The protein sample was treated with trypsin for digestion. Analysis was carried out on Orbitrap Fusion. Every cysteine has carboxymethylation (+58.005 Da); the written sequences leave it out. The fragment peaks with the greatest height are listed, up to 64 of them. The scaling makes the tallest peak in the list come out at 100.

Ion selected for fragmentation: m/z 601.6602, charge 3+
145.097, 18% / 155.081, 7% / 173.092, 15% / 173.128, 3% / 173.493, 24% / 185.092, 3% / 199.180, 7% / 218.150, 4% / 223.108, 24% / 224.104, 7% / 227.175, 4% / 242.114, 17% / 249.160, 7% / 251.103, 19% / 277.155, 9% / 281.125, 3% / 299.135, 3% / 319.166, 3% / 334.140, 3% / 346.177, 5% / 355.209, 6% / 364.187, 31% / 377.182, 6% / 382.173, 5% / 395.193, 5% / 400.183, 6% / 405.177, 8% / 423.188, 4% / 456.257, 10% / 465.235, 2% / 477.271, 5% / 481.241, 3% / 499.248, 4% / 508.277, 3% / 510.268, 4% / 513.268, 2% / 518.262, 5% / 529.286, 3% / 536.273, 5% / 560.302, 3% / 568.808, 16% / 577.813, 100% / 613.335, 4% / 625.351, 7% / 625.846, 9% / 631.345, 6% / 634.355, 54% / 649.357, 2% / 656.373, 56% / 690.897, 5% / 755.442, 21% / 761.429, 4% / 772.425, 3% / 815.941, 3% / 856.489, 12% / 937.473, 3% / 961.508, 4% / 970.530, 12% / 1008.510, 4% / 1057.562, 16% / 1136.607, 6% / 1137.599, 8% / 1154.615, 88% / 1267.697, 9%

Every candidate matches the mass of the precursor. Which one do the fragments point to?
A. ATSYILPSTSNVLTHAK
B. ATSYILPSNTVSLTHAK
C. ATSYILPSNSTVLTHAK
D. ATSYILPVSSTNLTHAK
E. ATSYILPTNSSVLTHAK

Candidate B, ATSYILPSNTVSLTHAK.

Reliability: very high
Annotation:
  577.813 y(11)^2+
  1154.615 y(11)
  656.373 y(6)
  634.355 y(12)^2+
  364.187 int SYI
  223.108 int SY-CO
  755.442 y(7)
  251.103 int SY
  145.097 a(2)
  242.114 b(3)-H2O
  1057.562 y(10)
  568.808 y(11)-H2O^2+
  173.092 b(2)
  856.489 y(8)
  970.530 y(9)
  456.257 y(4)
  277.155 int YI
  625.846 y(12)-NH3^2+
  1267.697 y(12)
  405.177 b(4)-H2O
  1137.599 y(11)-NH3
  199.180 int IL-CO
  155.081 b(2)-H2O
  625.351 y(12)-H2O^2+
  249.160 int YI-CO
  1136.607 y(11)-H2O
  631.345 b(6)-H2O
  355.209 y(3)
  400.183 int PSNT
  477.271 int SYIL
  536.273 b(5)
  395.193 a(4)
  346.177 int SYI-H2O
  690.897 y(13)^2+
  518.262 b(5)-H2O
  423.188 b(4)
  218.150 y(2)
  499.248 int PSNTV
  227.175 int IL
  185.092 int PS
  299.135 int PSN
  508.277 a(5)
  772.425 y(14)^2+
  281.125 int PSN-H2O
  529.286 y(10)^2+
  815.941 y(15)^2+
  649.357 b(6)
  465.235 int TSYI